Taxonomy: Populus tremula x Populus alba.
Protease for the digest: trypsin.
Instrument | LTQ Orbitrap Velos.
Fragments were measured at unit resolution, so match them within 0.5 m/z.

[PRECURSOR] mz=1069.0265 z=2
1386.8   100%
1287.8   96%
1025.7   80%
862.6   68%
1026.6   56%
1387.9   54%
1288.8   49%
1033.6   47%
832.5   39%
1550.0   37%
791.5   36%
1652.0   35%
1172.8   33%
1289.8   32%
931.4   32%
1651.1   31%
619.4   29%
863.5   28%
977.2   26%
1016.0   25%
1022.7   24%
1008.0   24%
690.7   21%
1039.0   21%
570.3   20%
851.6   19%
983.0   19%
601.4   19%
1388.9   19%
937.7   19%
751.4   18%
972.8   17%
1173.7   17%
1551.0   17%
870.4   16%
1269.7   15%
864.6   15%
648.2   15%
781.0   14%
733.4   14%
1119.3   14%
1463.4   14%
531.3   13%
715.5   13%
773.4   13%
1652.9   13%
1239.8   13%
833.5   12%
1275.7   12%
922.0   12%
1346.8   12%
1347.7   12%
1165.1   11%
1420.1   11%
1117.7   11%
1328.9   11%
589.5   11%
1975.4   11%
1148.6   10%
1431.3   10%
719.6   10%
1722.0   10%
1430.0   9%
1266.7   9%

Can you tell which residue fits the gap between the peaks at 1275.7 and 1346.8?
The gap comes to 71.1. The residue that fits is alanine (A), residue mass 71.0.

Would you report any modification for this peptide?
None to report.

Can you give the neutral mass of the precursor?
2136.038 Da, which is the difference m/z − 1.00728 multiplied by 2.

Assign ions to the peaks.
| m/z | ion |
|---|---|
| 619.4 | y6 |
| 690.7 | y7 |
| 791.5 | y8 |
| 862.6 | y9 |
| 1025.7 | y10 |
| 1172.8 | y11 |
| 1287.8 | y12 |
| 1386.8 | y13 |
| 1550.0 | y14 |
| 1651.1 | y15 |
| 1722.0 | y16 |
| 977.2 | y19^2+ |
| 751.4 | b8 |
| 1275.7 | b12 |
| 1346.8 | b13 |
| 601.4 | y6-18 |
| 1269.7 | y12-18 |
| 570.3 | b7-18 |
| 733.4 | b8-18 |
| 832.5 | b9-18 |
| 1328.9 | b13-18 |
| 1430.0 | b14-18 |
| 833.5 | b9-18 isotope |
| 863.5 | y9 isotope |
| 1026.6 | y10 isotope |
| 1173.7 | y11 isotope |
| 1288.8 | y12 isotope |
| 1347.7 | b13 isotope |
| 1387.9 | y13 isotope |
| 1551.0 | y14 isotope |
| 1652.0 | y15 isotope |

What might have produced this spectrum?
LASGSATYVDFYATASQGTVK (prob. 0.99)

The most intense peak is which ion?
The peak at m/z 1386.8 is the ion y13, which here means the last 13 residues (VDFYATASQGTVK), charge 1+.

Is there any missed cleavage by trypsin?
Zero.